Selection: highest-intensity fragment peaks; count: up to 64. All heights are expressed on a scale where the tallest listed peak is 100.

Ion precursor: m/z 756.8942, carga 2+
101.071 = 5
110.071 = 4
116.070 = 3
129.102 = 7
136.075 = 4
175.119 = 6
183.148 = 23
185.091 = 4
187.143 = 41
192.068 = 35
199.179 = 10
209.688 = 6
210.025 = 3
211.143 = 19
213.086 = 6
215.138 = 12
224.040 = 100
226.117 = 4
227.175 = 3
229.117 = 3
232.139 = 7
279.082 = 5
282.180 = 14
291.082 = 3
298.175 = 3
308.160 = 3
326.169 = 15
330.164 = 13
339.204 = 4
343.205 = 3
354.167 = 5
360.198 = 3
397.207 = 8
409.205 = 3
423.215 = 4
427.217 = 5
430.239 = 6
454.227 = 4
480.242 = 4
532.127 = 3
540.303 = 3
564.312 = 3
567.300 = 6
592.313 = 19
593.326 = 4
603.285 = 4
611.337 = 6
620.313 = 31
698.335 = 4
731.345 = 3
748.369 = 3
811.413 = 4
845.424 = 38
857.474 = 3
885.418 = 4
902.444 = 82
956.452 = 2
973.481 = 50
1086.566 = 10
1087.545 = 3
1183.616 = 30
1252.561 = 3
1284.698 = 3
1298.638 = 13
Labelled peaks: 175.119 [y1] | 232.139 [y2] | 360.198 [y3] | 620.313 [y5] | 748.369 [y6] | 845.424 [y7] | 423.215 [y7 2+] | 902.444 [y8] | 973.481 [y9] | 1086.566 [y10] | 1183.616 [y11] | 592.313 [y11 2+] | 1298.638 [y12] | 215.138 [b2] | 330.164 [b3] | 427.217 [b4] | 540.303 [b5] | 611.337 [b6] | 603.285 [y5-NH3] | 731.345 [y6-NH3] | 885.418 [y8-NH3] | 956.452 [y9-NH3] | 409.205 [b4-H2O] | 593.326 [b6-H2O] | 187.143 [a2] | 183.148 [int(PL-CO)] | 185.091 [int(DP-CO)] | 211.143 [int(PL)] | 213.086 [int(DP)] | 226.117 [int(PQ)] | 229.117 [int(ID)] | 282.180 [int(PLA)] | 326.169 [int(IDP)] | 339.204 [int(PLAG)] | 397.207 [int(DPLA)] | 564.312 [int(PLAGPQ)] | 101.071 [imm. Q] | 136.075 [imm. Y]
Possible sequences:
- TIDPLAGPQPYQGR: 99%
PTMs: none
Elemental formula: C67H105N19O21
Mass error: +0.4 ppm
Cleavages seen: 11 of 13
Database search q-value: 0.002
Residues the ladder does not order: T1-I2, P10-Y11

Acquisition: Enzyme: trypsin. Instrument for these spectra: Q Exactive HF.